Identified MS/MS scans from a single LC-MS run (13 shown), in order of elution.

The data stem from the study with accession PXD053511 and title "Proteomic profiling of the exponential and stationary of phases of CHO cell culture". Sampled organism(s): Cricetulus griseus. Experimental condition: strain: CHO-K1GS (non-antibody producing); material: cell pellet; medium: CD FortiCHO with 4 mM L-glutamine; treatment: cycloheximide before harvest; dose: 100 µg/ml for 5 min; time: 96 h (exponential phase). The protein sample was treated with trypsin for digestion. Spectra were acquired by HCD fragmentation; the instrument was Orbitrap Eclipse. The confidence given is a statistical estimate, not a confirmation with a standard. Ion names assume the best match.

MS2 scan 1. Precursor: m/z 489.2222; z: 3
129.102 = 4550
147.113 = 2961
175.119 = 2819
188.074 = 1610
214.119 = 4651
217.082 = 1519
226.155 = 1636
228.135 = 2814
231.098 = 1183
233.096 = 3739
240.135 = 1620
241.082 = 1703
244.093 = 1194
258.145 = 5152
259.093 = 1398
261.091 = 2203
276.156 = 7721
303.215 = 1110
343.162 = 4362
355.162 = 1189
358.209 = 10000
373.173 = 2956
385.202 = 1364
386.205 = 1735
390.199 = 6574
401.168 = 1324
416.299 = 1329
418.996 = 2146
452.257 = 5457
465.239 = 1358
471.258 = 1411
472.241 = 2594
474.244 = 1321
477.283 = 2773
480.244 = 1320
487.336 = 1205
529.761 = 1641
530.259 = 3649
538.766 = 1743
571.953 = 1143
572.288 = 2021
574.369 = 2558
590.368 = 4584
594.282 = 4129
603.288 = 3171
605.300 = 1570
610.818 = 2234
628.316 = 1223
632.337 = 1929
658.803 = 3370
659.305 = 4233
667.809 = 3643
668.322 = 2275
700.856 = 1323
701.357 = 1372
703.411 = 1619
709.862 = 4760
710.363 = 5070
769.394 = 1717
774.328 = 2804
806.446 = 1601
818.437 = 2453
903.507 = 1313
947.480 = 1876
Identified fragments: 175.12 (y1), 303.22 (y2), 416.30 (y3), 487.34 (y4), 574.37 (y5), 703.41 (y6), 818.44 (y7), 947.48 (y8), 474.24 (y8 2+), 538.77 (y9 2+), 603.29 (y10 2+), 667.81 (y11 2+), 261.09 (b2), 465.24 (y8-H2O 2+), 529.76 (y9-H2O 2+), 594.28 (y10-H2O 2+), 658.80 (y11-H2O 2+), 233.10 (a2)
Potential peptides:
* MEEEEDESALKR | 99%
Intensity explained: 24%
Stretches of unproven order: none
Probably co-isolated: KPPPGLTDEGDPGGK (3+), giving 147.11 (y1), 226.16 (b2), 358.21 (y4), 477.28 (b5), 530.26 (y6), 590.37 (b6), 659.31 (y7), 774.33 (y8), 806.45 (b8)

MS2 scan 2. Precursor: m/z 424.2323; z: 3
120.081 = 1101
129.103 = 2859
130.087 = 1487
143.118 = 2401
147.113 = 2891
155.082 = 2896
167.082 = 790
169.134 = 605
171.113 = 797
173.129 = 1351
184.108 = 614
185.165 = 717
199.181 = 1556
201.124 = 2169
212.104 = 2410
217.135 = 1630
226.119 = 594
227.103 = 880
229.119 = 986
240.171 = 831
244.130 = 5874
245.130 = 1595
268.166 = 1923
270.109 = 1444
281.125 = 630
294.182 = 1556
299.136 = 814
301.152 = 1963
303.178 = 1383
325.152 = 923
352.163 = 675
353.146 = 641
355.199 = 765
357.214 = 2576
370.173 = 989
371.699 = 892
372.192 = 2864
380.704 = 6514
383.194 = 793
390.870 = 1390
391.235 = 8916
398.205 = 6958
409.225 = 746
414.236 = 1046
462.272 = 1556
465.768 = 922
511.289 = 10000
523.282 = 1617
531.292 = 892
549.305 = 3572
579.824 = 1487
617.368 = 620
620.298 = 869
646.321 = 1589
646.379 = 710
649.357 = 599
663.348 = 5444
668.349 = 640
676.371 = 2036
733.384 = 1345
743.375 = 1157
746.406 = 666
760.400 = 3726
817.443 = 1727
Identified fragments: 147.11 (y1), 294.18 (y2), 391.24 (y3), 462.27 (y4), 549.31 (y5), 663.35 (y6), 760.40 (y7), 380.70 (y7 2+), 244.13 (b2), 398.21 (b4), 511.29 (b5), 129.10 (y1-H2O), 130.09 (y1-NH3), 531.29 (y5-H2O), 646.32 (y6-NH3), 743.38 (y7-NH3), 371.70 (y7-H2O 2+), 372.19 (y7-NH3 2+), 226.12 (b2-H2O), 227.10 (b2-NH3), 143.12 (int. GI-CO), 155.08 (int. PG), 171.11 (int. GI), 184.11 (int. PN-CO), 212.10 (int. PN), 217.14 (int. PF-CO), 245.13 (int. PF), 268.17 (int. PGI), 270.11 (int. DPG), 281.13 (int. PNS-H2O), 299.14 (int. PNS), 370.17 (int. PNSA), 383.19 (int. DPGI), 120.08 (imm(F))
Potential peptides:
* KDPGIPNSAPFK | 99%
Intensity explained: 72%
Source protein: Guanine nucleotide-binding protein-like 3 (Gnl3, A0A9J7F2E1)
Stretches of unproven order: K1-D2, P3-G4

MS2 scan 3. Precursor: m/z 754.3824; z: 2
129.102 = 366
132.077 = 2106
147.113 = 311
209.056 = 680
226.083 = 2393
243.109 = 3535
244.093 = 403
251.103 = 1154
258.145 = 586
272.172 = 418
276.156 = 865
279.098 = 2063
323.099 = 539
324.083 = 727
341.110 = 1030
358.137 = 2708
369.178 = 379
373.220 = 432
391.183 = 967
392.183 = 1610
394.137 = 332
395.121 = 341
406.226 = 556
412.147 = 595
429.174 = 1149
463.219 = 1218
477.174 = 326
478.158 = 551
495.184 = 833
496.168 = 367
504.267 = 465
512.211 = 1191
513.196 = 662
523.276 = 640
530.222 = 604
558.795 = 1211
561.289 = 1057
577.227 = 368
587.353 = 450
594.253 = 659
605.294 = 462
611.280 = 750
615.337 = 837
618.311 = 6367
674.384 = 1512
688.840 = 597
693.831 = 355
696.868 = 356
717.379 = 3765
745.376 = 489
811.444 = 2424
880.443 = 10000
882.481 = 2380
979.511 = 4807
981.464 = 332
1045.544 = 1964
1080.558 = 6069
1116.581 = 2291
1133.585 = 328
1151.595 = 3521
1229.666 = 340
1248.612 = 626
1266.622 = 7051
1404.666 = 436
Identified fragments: 272.17 (y2), 373.22 (y3), 587.35 (y5), 674.38 (y6), 811.44 (y7), 406.23 (y7 2+), 882.48 (y8), 1045.54 (y9), 523.28 (y9 2+), 1116.58 (y10), 558.80 (y10 2+), 1229.67 (y11), 615.34 (y11 2+), 696.87 (y12 2+), 279.10 (b2), 392.18 (b3), 463.22 (b4), 251.10 (a2), 745.38 (p-H2O 2+)
Potential peptides:
* DYIAYAHSTITPR | 99%
Intensity explained: 24%
Stretches of unproven order: T9-I10, P12-R13
Probably co-isolated: NQDATVYVGGLDEK (2+), giving 147.11 (y1), 243.11 (b2), 276.16 (y2), 358.14 (b3), 391.18 (y3), 429.17 (b4), 504.27 (y4), 530.22 (b5), 561.29 (y5), 618.31 (y6), 717.38 (y7), 880.44 (y8), 979.51 (y9), 1080.56 (y10), 1151.60 (y11), 1266.62 (y12)

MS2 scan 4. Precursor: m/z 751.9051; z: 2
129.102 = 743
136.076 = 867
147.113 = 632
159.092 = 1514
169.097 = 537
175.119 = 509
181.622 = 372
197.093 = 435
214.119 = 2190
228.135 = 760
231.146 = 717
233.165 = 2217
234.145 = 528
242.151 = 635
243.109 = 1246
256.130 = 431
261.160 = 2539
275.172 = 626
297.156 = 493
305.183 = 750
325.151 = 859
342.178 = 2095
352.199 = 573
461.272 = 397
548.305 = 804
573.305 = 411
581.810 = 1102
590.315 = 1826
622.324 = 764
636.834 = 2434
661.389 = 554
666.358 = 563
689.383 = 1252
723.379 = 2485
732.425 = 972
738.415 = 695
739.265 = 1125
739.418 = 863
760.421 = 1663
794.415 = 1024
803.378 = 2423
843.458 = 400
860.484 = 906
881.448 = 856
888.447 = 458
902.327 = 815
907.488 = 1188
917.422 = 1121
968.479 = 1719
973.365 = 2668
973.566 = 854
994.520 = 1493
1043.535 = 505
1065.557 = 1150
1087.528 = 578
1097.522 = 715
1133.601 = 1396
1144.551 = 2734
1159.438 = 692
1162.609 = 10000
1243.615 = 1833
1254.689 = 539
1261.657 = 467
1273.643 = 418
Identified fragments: 147.11 (y1), 234.15 (y2), 305.18 (y3), 461.27 (y5), 548.31 (y6), 661.39 (y7), 732.43 (y8), 860.48 (y9), 973.57 (y10), 1133.60 (y11), 1261.66 (y12), 242.15 (b3), 129.10 (y1-H2O), 843.46 (y9-NH3), 622.32 (y12-H2O 2+), 352.20 (b4-H2O)
Potential peptides:
* AAVQC[Carbamidomethyl]LQALSGVASK | 90%
Intensity explained: 15%
Source protein: HEAT repeat-containing protein 1 (Heatr1, A0A8C2MP98)
Stretches of unproven order: A1-V3, G11-V12
Probably co-isolated: IFVGGLNPEATEEK (2+), giving 261.16 (b2), 803.38 (y7), 917.42 (y8), 1087.53 (y10), 1144.55 (y11), 1243.62 (y12)

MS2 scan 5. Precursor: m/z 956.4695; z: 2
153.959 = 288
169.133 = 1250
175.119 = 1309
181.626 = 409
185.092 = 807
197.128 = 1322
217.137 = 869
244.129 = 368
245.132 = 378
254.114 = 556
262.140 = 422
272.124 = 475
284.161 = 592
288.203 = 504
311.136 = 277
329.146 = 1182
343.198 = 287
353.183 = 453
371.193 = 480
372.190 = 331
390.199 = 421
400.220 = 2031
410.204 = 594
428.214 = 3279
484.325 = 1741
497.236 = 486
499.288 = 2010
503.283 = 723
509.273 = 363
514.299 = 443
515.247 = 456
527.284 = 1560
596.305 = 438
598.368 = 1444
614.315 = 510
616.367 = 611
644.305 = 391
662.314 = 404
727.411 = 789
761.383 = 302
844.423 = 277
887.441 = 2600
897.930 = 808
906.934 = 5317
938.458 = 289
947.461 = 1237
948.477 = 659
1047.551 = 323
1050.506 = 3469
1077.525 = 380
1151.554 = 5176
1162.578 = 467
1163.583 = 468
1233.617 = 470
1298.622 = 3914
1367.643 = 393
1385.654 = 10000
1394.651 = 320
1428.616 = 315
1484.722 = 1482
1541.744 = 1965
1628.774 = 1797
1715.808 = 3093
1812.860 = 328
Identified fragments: 175.12 (y1), 288.20 (y2), 484.33 (y4), 598.37 (y5), 727.41 (y6), 887.44 (y7), 1050.51 (y8), 1151.55 (y9), 1298.62 (y10), 1385.65 (y11), 1484.72 (y12), 1541.74 (y13), 1628.77 (y14), 1715.81 (y15), 1812.86 (y16), 906.93 (y16 2+), 197.13 (b2), 284.16 (b3), 371.19 (b4), 428.21 (b5), 527.28 (b6), 614.32 (b7), 761.38 (b8), 1428.62 (b13), 1367.64 (y11-H2O), 897.93 (y16-H2O 2+), 353.18 (b4-H2O), 410.20 (b5-H2O), 509.27 (b6-H2O), 596.31 (b7-H2O), 844.42 (b9-H2O), 169.13 (a2), 343.20 (a4), 400.22 (a5), 499.29 (a6), 947.46 (p-H2O 2+), 185.09 (int. PS), 244.13 (int. SGV), 254.11 (int. PSS-H2O), 272.12 (int. PSS), 329.15 (int. PSSG), 515.25 (int. PSSGVS)
Potential peptides:
* VPSSGVSFTYC[Carbamidomethyl]ENPVLR | 99%
Intensity explained: 87%
Stretches of unproven order: P14-V15

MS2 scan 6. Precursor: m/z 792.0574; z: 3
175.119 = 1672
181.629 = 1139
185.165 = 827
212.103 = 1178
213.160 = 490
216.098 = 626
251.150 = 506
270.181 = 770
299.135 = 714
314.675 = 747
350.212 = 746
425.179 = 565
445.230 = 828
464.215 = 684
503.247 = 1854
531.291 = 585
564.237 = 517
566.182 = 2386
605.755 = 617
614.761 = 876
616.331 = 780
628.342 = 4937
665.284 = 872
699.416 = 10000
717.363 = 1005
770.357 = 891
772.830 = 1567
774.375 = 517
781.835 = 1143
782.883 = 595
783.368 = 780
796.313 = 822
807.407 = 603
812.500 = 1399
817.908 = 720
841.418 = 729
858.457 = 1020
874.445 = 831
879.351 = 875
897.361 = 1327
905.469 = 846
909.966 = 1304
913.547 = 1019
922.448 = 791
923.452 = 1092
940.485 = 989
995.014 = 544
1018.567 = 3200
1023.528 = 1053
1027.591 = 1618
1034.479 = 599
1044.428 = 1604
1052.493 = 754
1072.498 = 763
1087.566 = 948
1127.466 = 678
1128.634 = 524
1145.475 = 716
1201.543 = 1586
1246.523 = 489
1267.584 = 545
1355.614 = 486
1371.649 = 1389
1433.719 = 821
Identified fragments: 175.12 (y1), 699.42 (y6), 350.21 (y6 2+), 812.50 (y7), 913.55 (y8), 1027.59 (y9), 1128.63 (y10), 251.15 (b2), 212.10 (b4 2+), 796.31 (b7), 897.36 (b8), 1044.43 (b9), 1145.48 (b10), 1246.52 (b11), 781.84 (b14 2+), 879.35 (b8-H2O), 1127.47 (b10-H2O), 564.24 (b10-H2O 2+), 614.76 (b11-H2O 2+), 665.28 (b12-H2O 2+), 772.83 (b14-H2O 2+), 216.10 (int. TN), 299.14 (int. PSN)
Potential peptides:
* HLDGEDETFTTTNTIPSNLLR | 99%
Intensity explained: 42%
Stretches of unproven order: H1-L2, D3-G4, E5-E7, P16-L20

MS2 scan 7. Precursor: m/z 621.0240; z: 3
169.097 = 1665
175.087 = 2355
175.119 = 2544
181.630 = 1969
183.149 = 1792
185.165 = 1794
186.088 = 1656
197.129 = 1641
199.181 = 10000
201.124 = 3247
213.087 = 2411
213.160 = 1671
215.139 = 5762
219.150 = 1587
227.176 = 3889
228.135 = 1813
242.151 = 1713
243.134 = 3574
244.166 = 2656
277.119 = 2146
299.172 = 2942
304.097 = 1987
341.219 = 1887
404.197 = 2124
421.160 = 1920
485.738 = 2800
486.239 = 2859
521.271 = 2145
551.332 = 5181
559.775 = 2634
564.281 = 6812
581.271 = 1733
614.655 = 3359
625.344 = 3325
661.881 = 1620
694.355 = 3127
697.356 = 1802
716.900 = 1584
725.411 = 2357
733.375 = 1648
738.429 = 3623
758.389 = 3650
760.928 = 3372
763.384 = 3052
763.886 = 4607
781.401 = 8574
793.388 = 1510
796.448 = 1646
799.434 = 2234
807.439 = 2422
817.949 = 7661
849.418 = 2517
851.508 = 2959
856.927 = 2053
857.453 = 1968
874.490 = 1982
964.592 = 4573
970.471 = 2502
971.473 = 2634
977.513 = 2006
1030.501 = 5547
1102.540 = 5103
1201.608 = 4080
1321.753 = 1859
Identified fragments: 625.34 (y6), 738.43 (y7), 851.51 (y8), 964.59 (y9), 1321.75 (y12), 725.41 (y13 2+), 760.93 (y14 2+), 817.95 (y15 2+), 874.49 (y16 2+), 227.18 (b2), 341.22 (b3), 201.12 (y2-NH3), 716.90 (y13-NH3 2+), 199.18 (a2), 299.17 (int. LNA)
Potential peptides:
* LLNAQDEILLLHQAAAK | 99%
Intensity explained: 29%
Source protein: Sarcolemmal membrane-associated protein (Slmap, A0A8C2N259)
Stretches of unproven order: D6-I8, H12-K17
Probably co-isolated: IDTHNIIVNQLVFPDPEKPC[Carbamidomethyl]K (4+), giving 404.20 (y3), 581.27 (b5), 694.36 (b6), 758.39 (y6), 807.44 (b7), 970.47 (y8)

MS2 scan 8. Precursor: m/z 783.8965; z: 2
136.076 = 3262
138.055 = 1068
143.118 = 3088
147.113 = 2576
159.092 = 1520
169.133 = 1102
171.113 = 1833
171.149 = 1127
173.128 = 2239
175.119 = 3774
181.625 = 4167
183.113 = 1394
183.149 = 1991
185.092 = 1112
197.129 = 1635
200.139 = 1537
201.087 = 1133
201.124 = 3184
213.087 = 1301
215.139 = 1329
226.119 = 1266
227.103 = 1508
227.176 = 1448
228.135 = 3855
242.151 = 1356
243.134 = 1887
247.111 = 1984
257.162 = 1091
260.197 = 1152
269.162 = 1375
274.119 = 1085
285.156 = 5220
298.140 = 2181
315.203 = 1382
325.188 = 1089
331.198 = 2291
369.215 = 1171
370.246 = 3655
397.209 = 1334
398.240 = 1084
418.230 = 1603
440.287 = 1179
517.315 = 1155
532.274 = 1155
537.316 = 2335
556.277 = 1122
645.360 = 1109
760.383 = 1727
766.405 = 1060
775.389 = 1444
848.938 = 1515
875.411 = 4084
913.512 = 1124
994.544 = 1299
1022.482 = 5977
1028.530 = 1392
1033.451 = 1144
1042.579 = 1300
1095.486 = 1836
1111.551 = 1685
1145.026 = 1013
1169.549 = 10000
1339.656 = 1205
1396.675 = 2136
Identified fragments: 147.11 (y1), 331.20 (y3), 418.23 (y4), 532.27 (y5), 645.36 (y6), 760.38 (y7), 875.41 (y8), 1022.48 (y9), 1169.55 (y10), 1339.66 (y12), 1396.68 (y13), 171.11 (b2), 228.14 (b3), 285.16 (b4), 398.24 (b5), 143.12 (a2), 200.14 (a3), 257.16 (a4), 370.25 (a5), 775.39 (p-NH3 2+), 185.09 (int. SP)
Potential peptides:
* GIGGIFFDDLNSPSK | 99%
Intensity explained: 45%
Stretches of unproven order: G1-I2, P13-S14

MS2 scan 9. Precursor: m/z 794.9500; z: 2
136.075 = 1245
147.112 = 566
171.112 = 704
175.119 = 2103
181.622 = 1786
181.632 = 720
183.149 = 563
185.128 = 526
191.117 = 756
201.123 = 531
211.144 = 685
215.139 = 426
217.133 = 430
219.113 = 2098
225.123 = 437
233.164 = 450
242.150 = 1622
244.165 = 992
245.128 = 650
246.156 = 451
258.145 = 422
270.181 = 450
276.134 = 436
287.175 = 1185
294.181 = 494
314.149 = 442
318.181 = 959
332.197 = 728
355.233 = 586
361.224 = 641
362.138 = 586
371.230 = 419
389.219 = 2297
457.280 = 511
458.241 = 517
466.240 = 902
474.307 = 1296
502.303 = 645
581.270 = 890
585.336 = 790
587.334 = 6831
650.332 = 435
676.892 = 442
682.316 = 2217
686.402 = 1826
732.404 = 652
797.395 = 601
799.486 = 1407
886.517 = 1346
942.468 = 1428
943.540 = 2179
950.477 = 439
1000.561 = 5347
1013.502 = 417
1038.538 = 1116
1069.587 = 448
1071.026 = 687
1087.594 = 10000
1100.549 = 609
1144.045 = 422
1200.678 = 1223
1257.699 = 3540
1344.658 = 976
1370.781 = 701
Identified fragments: 175.12 (y1), 246.16 (y2), 587.33 (y5), 686.40 (y6), 799.49 (y7), 886.52 (y8), 943.54 (y9), 1000.56 (y10), 1087.59 (y11), 1200.68 (y12), 1257.70 (y13), 1370.78 (y14), 219.11 (b2), 332.20 (b3), 389.22 (b4), 502.30 (b5), 1069.59 (y11-H2O), 676.89 (y14-H2O 2+), 191.12 (a2), 361.22 (a4), 474.31 (a5), 171.11 (int. LG), 185.13 (int. AL), 201.12 (int. LS), 258.15 (int. GLS), 355.23 (int. ALGL), 371.23 (int. LGLS)
Potential peptides:
* FALGLSGGSLVPMLAR | 99%
Intensity explained: 63%
Source protein: 6-phosphogluconolactonase (Pgls, A0A3L7IEA9)
Stretches of unproven order: F1-A2, P12-L14
Probably co-isolated: LQFLQEHAAPFSAFLTDSFGR (3+), giving 242.15 (b2), 466.24 (y4), 581.27 (y5), 682.32 (y6), 942.47 (y8), 1013.50 (y9), 1038.54 (b9), 1344.66 (y12)

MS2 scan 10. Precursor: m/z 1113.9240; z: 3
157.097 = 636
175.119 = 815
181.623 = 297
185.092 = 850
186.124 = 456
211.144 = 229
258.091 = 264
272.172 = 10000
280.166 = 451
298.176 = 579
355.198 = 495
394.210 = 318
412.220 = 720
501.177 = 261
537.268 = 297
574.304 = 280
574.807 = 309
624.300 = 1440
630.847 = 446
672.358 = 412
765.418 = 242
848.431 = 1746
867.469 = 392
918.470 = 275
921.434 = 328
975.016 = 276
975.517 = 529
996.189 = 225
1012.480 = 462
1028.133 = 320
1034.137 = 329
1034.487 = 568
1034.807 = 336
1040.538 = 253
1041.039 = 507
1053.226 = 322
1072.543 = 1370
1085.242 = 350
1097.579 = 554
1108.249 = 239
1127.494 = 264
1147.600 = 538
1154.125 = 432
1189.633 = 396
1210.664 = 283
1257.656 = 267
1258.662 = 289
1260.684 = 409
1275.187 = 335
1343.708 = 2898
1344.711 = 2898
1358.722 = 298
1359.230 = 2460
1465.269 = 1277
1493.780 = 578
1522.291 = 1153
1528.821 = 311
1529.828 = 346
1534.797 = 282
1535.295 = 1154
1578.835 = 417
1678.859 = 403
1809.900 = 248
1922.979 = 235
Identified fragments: 175.12 (y1), 272.17 (y2), 867.47 (y8), 1189.63 (y11), 1343.71 (y13), 672.36 (y13 2+), 1528.82 (y15), 975.02 (y19 2+), 1040.54 (y20 2+), 1358.72 (y26 2+), 185.09 (b2), 298.18 (b3), 355.20 (b4), 412.22 (b5), 624.30 (b7), 921.43 (b10), 1147.60 (b12), 1260.68 (b13), 1534.80 (b31 2+), 280.17 (b3-H2O), 394.21 (b5-H2O), 157.10 (a2), 1108.25 (p-NH3 3+), 186.12 (int. GK), 211.14 (int. PL), 537.27 (int. PLGGPD), 975.52 (y19 2+ isotope), 1041.04 (y20 2+ isotope), 1344.71 (y13 isotope), 1529.83 (y15 isotope)
Potential peptides:
* SPLGGPDPAELLLMGSYLGKPGPPQPALAQDPR | 90%
Intensity explained: 60%
Stretches of unproven order: S1-P2, P6-D7, P8-E10, G15-L18, G19-K20, P21-G22, P23-Q25, P26-D31

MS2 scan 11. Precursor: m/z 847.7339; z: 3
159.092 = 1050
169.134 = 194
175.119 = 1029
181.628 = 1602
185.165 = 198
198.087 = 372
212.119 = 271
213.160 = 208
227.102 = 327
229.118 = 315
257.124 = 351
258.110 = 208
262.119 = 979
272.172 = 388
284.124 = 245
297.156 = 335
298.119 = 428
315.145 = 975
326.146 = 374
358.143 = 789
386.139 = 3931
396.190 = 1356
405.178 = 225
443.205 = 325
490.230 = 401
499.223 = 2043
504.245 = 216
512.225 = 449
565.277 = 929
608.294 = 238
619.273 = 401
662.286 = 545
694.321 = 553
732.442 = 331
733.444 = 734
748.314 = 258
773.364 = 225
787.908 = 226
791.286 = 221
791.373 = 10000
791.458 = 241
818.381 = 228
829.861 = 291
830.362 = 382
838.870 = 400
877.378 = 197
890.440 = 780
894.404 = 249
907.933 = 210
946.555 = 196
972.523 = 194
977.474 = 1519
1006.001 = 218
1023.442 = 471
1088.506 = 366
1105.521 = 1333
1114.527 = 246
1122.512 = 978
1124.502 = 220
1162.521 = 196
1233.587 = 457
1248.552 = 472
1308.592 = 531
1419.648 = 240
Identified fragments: 175.12 (y1), 565.28 (y5), 694.32 (y6), 791.37 (y7), 396.19 (y7 2+), 890.44 (y8), 977.47 (y9), 1233.59 (y11), 262.12 (b2), 490.23 (b4), 619.27 (b5), 894.40 (b7), 1023.44 (b8), 1122.51 (b9), 1308.59 (b10), 773.36 (y7-H2O), 1088.51 (y10-NH3), 608.29 (y11-H2O 2+), 877.38 (b7-NH3), 227.10 (int. PE), 229.12 (int. LD), 257.12 (int. QQ), 258.11 (int. QE), 284.12 (int. PEG), 315.15 (int. WQ), 405.18 (int. EFQ), 443.21 (int. WQQ), 504.25 (int. FQEV), 159.09 (imm(W))
Potential peptides:
* FNLDEFQEVWQQSVPEGMTTR | 99%
Intensity explained: 58%
Stretches of unproven order: F1-N2, L3-D4, F6-Q7, G17-T20

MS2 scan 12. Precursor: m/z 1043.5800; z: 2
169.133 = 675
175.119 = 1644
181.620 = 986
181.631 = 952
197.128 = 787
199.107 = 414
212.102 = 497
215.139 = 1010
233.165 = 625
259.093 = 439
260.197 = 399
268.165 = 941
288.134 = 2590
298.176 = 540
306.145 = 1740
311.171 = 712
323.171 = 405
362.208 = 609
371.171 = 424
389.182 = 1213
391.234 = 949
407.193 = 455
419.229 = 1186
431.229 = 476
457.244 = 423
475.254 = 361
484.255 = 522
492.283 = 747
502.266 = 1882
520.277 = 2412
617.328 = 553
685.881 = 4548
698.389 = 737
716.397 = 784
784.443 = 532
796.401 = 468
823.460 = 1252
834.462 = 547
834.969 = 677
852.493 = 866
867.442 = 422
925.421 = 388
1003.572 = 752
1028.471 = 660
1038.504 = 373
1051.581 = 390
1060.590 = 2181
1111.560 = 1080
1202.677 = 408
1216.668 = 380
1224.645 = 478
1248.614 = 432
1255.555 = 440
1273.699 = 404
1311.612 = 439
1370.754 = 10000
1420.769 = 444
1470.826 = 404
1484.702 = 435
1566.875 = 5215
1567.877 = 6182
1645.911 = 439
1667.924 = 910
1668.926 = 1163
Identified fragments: 260.20 (y2), 1003.57 (y9), 1060.59 (y10), 1273.70 (y13), 1370.75 (y14), 685.88 (y14 2+), 1566.88 (y16), 1667.92 (y17), 834.46 (y17 2+), 306.15 (b3), 419.23 (b4), 520.28 (b5), 617.33 (b6), 716.40 (b7), 288.13 (b3-H2O), 502.27 (b5-H2O), 698.39 (b7-H2O), 391.23 (a4), 492.28 (a5), 169.13 (int. PV-CO), 197.13 (int. PV), 199.11 (int. TP), 212.10 (int. PGG), 215.14 (int. IT), 298.18 (int. TPV), 311.17 (int. VPGG), 362.21 (int. FIT), 834.97 (y17 2+ isotope), 1567.88 (y16 isotope), 1668.93 (y17 isotope)
Potential peptides:
* ASFITPVPGGVGPMTVAMLLK | 99%
Intensity explained: 72%
Stretches of unproven order: A1-F3, G9-V11, P13-L19, L20-K21

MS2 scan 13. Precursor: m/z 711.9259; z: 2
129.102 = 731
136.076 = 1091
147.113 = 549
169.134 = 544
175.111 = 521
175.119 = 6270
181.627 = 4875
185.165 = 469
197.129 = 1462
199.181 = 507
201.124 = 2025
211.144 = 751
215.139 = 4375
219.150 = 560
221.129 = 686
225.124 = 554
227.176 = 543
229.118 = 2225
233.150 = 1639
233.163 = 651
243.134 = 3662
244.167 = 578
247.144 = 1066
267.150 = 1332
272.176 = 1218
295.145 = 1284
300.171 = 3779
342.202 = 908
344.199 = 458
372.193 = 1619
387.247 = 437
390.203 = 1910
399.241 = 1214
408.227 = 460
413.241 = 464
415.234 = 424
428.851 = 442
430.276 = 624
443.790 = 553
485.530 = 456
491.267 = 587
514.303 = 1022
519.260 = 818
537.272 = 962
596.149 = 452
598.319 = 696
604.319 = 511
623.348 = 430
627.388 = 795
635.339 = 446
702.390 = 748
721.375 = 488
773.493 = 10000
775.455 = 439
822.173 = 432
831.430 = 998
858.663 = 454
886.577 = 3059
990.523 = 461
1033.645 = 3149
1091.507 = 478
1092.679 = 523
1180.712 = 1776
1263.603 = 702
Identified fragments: 147.11 (y1), 773.49 (y7), 387.25 (y7 2+), 886.58 (y8), 443.79 (y8 2+), 1033.65 (y9), 1180.71 (y10), 243.13 (b2), 390.20 (b3), 537.27 (b4), 129.10 (y1-H2O), 225.12 (b2-H2O), 372.19 (b3-H2O), 519.26 (b4-H2O), 215.14 (a2), 408.23 (int. LFF), 415.23 (int. PLGF), 514.30 (int. PLGFV), 627.39 (int. PLGFVL)
Potential peptides:
* ELFFLPLGFVLK | 90%
Intensity explained: 44%
Stretches of unproven order: E1-L2, P6-L11